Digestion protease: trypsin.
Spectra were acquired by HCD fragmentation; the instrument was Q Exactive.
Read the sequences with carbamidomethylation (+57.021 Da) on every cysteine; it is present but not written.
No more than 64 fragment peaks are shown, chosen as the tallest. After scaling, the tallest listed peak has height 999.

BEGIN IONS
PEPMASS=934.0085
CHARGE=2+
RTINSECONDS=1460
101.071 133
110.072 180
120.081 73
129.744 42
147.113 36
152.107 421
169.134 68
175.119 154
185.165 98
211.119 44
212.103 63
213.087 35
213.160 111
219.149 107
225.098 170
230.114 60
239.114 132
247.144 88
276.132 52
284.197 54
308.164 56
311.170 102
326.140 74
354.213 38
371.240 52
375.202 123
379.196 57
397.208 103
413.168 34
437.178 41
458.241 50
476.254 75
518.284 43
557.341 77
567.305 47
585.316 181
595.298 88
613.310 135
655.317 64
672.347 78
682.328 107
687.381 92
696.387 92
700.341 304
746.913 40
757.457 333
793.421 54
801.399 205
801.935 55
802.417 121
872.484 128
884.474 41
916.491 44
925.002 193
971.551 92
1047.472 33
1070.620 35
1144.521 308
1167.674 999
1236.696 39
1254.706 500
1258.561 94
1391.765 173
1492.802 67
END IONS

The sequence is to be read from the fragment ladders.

The precursor, m/z 934.0085 with charge state 2+, has neutral mass 1866.002 Da.

y series, read from the C-terminus, starting from water plus a proton (19.018):
y1 175.119: +156.101 = R
y ion 371.240: +196.121 = perhaps P + V (order unknown)
y ion 557.341: +186.101 = perhaps S + V (order unknown)
y ion 757.457: +200.116 = perhaps L/I + S, or T + V (order unknown)
y ion 872.484: +115.027 = D
y ion 971.551: +99.067 = V
y ion 1070.620: +99.069 = V
y ion 1167.674: +97.054 = P
y ion 1254.706: +87.032 = S
y ion 1391.765: +137.059 = H
y ion 1492.802: +101.037 = T
Remainder from the last y ion to MH+: 374.21 = a gap of unknown composition

b series, N-terminal residue first, counted from a proton (1.007):
b2 247.144: +246.137 = perhaps F + V (order unknown)
b3 375.202: +128.058 = Q
b4 476.254: +101.052 = T
b5 613.310: +137.056 = H
b6 700.341: +87.031 = S

That gives [gap 246.137]QTHSPVVD[gap 200.116][gap 186.101][gap 196.121]R; these steps do not settle the rest.

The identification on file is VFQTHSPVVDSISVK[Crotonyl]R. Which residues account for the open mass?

VF accounts for the 246.137 gap (calc. 246.137).
SI accounts for the 200.116 gap (calc. 200.116).
SV accounts for the 186.101 gap (calc. 186.100).
K[Crotonyl] accounts for the 196.121 gap (calc. 196.121).
Whole peptide: calculated 1866.000 Da, measured 1866.002.

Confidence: high, 99%
Fragment matches:
m/z 1167.674: y10
m/z 1254.706: y11
m/z 757.457: y6
m/z 700.341: b6
m/z 925.002: parent-H2O^2
m/z 585.316: a5
m/z 110.072: H immonium
m/z 1391.765: y12
m/z 225.098: int. HS
m/z 175.119: y1
m/z 613.310: b5
m/z 101.071: Q immonium
m/z 239.114: int. TH
m/z 872.484: y7
m/z 375.202: b3
m/z 219.149: a2
m/z 682.328: b6-H2O
m/z 696.387: y12^2
m/z 687.381: y12-H2O^2
m/z 971.551: y8
m/z 247.144: b2
m/z 595.298: b5-H2O
m/z 672.347: a6
m/z 557.341: y4
m/z 476.254: b4
m/z 120.081: F immonium
m/z 1492.802: y13
m/z 212.103: int. QT-H2O
m/z 230.114: int. QT
m/z 801.935: y14-H2O^2
m/z 371.240: y2
m/z 458.241: b4-H2O
m/z 211.119: int. TH-CO
m/z 884.474: y15^2
m/z 746.913: y13^2
m/z 1236.696: y11-H2O
m/z 354.213: y2-NH3
m/z 1070.620: y9